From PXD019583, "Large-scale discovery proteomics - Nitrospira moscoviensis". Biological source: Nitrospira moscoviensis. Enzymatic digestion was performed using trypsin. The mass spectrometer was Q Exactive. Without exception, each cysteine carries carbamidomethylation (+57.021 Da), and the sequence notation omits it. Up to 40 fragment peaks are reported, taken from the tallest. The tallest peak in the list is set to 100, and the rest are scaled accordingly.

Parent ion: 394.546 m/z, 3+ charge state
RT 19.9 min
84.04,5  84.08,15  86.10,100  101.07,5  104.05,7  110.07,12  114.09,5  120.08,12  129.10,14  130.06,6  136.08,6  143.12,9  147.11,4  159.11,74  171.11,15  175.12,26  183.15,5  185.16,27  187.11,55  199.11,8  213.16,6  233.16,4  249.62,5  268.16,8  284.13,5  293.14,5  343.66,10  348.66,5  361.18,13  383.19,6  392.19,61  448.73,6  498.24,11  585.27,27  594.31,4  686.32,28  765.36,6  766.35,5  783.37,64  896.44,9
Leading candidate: VSVLPTSHGER [99%]
Modifications: none
Chemical formula: C50H84N16O17
Theoretical neutral mass: 1180.6200 Da
Matched intensity: 83%
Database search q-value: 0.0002
Species: Nitrospira moscoviensis
Observed mass: 1180.616 Da
Order taken from the database: V1-S2, G9-E10
Marked peaks:
84.04,5(imm. E-H2O)  84.08,15(?)  86.10,100(imm. L/I)  101.07,5(?)  104.05,7(?)  110.07,12(imm. H)  114.09,5(?)  120.08,12(?)  129.10,14(?)  130.06,6(?)  136.08,6(?)  143.12,9(?)  147.11,4(?)  159.11,74(a(2)+)  171.11,15(int PT-CO)  175.12,26(y(1)+)  183.15,5(?)  185.16,27(int VL-CO)  187.11,55(b(2)+)  199.11,8(int PT)  213.16,6(int VL)  233.16,4(?)  249.62,5(y(4)++)  268.16,8(b(3)-H2O+)  284.13,5(y(5)-H2O++)  293.14,5(y(5)++)  343.66,10(y(6)++)  348.66,5(?)  361.18,13(y(3)+)  383.19,6(y(7)-H2O++)  392.19,61(y(7)++)  448.73,6(y(8)++)  498.24,11(y(4)+)  585.27,27(y(5)+)  594.31,4(?)  686.32,28(y(6)+)  765.36,6(y(7)-H2O+)  766.35,5(?)  783.37,64(y(7)+)  896.44,9(?)